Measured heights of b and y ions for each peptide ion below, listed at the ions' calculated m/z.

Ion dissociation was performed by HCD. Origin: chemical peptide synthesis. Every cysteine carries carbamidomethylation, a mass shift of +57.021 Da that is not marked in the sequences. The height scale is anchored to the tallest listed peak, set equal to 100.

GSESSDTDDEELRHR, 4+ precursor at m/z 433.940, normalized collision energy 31
145.061	14	b2
175.119	26	y1
274.103	3	b3
291.185	17	y4(2+)
312.178	8	y2
355.706	10	y5(2+)
361.135	5	b4
420.228	47	y6(2+)
477.741	87	y7(2+)
535.255	100	y8(2+)
563.194	4	b6
585.779	38	y9(2+)
643.292	16	y10(2+)
686.808	8	y11(2+)
730.324	4	y12(2+)

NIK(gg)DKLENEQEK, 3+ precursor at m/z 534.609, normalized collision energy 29
147.113	5	y1
228.134	6	b2
404.214	3	y3
445.217	1	y7(2+)
470.272	3	b3
478.264	1	b7(2+)
509.264	3	y8(2+)
533.257	3	y4
566.778	15	y9(2+)
647.299	12	y5
687.847	100	y10(2+)
713.394	1	b5
728.357	6	b11(2+)
744.389	18	y11(2+)
776.342	12	y6
889.426	7	y7
1017.521	2	y8
1132.548	1	y9

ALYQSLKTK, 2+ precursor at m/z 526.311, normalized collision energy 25
147.113	6	y1
185.128	32	b2
248.160	12	y2
348.192	9	b3
352.719	2	y6(2+)
376.255	7	y3
434.250	100	y7(2+)
476.250	3	b4
489.340	6	y4
490.792	25	y8(2+)
563.282	3	b5
576.372	33	y5
676.366	3	b6
704.430	32	y6
804.461	1	b7
867.493	61	y7
905.509	5	b8

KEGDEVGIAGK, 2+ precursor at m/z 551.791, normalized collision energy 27
147.113	18	y1
204.134	36	y2
258.145	11	b2
275.171	37	y3
388.255	4	y4
414.709	2	b8(2+)
430.193	13	b4
445.277	20	y5
544.345	13	y6
559.236	5	b5
658.304	10	b6
673.388	21	y7
715.326	12	b7
788.415	5	y8
828.410	27	b8
845.436	75	y9
899.447	29	b9
956.468	25	b10
974.479	100	y10

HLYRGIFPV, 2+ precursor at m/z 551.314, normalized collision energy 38
118.086	2	y1
215.139	100	y2
251.150	26	b2
285.661	2	b4(2+)
314.172	11	b5(2+)
362.207	7	y3
370.714	13	b6(2+)
414.214	3	b3
444.248	9	b7(2+)
492.774	2	b8(2+)
570.315	6	b4
627.336	12	b5
688.414	3	y6
740.420	28	b6
851.477	42	y7
887.489	29	b7
964.561	37	y8

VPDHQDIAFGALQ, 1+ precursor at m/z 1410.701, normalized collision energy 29
388.219	2	y4
449.214	15	b4
535.287	2	y5
577.273	33	b5
606.325	3	y6
692.300	63	b6
805.384	90	b7
876.421	86	b8
962.494	6	y9
1023.489	77	b9
1080.511	38	b10
1099.553	33	y10
1151.548	100	b11
1214.580	7	y11
1264.632	98	b12
1311.633	15	y12

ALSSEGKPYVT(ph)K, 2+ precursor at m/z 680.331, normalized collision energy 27
147.113	32	y1
185.128	92	b2
272.160	36	b3
328.127	34	y2
488.235	22	b5
588.271	85	y10(2+)
644.813	23	y11(2+)
673.352	30	b7
687.311	87	y5
872.428	50	y7
1032.536	100	b10
1088.502	28	y9
1175.534	79	y10

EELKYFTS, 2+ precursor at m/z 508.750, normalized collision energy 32
106.050	73	y1
207.098	59	y2
259.092	25	b2
354.166	13	y3
372.177	3	b3
379.708	2	y6(2+)
517.229	3	y4
645.324	100	y5
663.335	11	b5
758.408	21	y6
810.403	9	b6
887.451	2	y7
911.451	2	b7

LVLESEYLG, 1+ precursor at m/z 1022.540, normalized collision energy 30
213.160	100	b2
326.244	46	b3
352.187	8	y3
455.286	41	b4
542.318	17	b5
671.361	29	b6
834.424	14	b7

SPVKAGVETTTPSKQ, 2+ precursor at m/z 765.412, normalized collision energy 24
459.256	100	y4
692.378	100	b14(2+)
1047.532	50	y10
1071.568	100	b11
1118.569	50	y11